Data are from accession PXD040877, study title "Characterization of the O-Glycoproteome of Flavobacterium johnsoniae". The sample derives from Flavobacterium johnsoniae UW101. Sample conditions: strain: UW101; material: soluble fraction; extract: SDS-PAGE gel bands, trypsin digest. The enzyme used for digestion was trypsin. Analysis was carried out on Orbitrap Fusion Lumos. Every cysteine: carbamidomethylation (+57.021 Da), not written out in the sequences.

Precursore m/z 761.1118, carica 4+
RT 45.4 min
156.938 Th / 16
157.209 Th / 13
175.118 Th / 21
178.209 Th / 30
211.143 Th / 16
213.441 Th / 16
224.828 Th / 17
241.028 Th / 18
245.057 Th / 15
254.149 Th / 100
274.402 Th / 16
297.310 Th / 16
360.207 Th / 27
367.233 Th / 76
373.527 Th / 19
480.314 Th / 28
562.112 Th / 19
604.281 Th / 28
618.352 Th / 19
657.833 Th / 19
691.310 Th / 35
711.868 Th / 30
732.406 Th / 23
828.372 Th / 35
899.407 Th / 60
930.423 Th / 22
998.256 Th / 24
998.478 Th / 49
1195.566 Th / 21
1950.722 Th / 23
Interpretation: [+26.0157]-VQIISCTGANLEEDIM[+15.9949]NLVAHSHYER
Reliability: 0.40
Identified fragments: b2 at 254.149, b3 at 367.233, y7 at 899.407, y8 at 998.478, y5 at 691.310, y6 at 828.372, b4 at 480.314, y4 at 604.281, y1 at 175.118